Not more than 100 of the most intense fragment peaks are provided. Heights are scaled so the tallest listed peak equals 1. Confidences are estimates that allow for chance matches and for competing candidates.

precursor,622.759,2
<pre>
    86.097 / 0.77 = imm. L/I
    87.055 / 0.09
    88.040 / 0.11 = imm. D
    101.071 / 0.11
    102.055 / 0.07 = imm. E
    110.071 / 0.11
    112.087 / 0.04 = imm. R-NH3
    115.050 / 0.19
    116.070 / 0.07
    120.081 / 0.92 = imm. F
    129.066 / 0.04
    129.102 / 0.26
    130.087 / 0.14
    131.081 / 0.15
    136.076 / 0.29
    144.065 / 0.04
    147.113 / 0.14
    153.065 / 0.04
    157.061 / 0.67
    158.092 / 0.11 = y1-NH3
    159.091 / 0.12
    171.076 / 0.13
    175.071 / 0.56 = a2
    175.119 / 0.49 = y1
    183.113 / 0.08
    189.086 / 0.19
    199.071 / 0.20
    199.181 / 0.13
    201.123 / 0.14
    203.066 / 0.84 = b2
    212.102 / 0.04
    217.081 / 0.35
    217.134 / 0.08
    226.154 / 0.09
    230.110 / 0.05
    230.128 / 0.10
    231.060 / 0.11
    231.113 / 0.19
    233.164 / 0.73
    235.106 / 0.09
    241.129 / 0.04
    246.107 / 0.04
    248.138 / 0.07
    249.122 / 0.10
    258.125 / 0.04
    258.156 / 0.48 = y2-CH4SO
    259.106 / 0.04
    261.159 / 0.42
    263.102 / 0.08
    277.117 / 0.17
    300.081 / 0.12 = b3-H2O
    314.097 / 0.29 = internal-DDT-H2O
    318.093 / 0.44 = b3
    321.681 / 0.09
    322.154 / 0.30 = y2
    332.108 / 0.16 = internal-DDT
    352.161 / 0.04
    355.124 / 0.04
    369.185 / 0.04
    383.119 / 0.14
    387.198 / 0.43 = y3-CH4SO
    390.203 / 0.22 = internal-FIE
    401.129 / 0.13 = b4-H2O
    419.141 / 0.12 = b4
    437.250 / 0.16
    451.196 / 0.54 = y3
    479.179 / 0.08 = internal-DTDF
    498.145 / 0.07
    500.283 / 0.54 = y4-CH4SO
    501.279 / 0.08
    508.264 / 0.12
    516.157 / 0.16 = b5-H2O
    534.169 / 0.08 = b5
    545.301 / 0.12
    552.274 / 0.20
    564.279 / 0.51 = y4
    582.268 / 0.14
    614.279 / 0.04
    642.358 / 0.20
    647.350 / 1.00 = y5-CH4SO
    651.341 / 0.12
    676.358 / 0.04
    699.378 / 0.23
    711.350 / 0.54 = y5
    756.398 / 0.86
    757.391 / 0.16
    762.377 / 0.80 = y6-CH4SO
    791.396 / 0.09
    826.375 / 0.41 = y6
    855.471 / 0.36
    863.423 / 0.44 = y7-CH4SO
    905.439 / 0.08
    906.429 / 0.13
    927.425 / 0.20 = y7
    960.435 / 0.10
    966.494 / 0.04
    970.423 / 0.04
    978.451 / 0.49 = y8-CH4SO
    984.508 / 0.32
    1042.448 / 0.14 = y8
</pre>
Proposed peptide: SDDTDFIEM(ox)R (confidence 0.99)
Mods: oxidation on M9
Formula: C50H77N13O22S
Calculated mass: 1243.5027 Da
Explained intensity: 55%
Protein: Uncharacterized protein (MEDL_53270, A0A8S3UF80)
Protein positions: 127-136
Taxon: Mytilus edulis
Neutral mass: 1243.503 Da

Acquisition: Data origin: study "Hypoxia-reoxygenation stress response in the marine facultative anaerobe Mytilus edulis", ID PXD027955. Organism(s): Mytilus edulis. Sample details: material: digestive gland mitochondria; extract: phosphoprotein enrichment; treatment: normoxic control. Digestion enzyme: trypsin. Spectrometer: Q Exactive.